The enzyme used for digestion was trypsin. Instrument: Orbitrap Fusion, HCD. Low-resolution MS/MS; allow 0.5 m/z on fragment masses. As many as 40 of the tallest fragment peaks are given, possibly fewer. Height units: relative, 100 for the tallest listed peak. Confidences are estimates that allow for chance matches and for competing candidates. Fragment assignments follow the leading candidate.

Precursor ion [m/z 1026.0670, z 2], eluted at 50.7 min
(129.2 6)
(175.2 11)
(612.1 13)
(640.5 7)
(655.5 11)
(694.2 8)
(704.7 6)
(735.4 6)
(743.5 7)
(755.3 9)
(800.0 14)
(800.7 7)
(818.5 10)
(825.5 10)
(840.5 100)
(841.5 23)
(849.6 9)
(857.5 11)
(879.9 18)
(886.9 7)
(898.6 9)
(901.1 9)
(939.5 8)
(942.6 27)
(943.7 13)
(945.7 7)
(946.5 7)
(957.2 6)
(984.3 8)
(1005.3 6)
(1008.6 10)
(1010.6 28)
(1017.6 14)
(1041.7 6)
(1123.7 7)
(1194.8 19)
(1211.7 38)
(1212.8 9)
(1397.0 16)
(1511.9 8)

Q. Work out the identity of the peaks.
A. 175.2 y_1 +R, 743.5 y_6, 840.5 y_7 +P, 939.5 y_8 +V, 1010.6 y_9 +A, 1123.7 y_10 +I, 1194.8 y_11 +A, 1397.0 y_13 +SD, 1511.9 y_14 +D, 857.5 b_8, 1041.7 b_10 +AI, 1211.7 b_12 +AV, 818.5 b_16 2+, 655.5 b_6 or y_12 2+, 1212.8 b_12 iso1

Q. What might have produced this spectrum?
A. IKQGIDSDAIAVPQQAIQR [near certain]

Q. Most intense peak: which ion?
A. m/z 840.5 is due to y_7, that is, the last 7 residues (PQQAIQR), charge 1+.

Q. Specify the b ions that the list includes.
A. b8, b10, b12 and b16.

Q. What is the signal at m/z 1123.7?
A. You are looking at y_10 at m/z 1123.7, which corresponds to the last 10 residues (IAVPQQAIQR), charge 1+.

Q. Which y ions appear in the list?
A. y1, y6, y7, y8, y9, y10, y11, y13 and y14.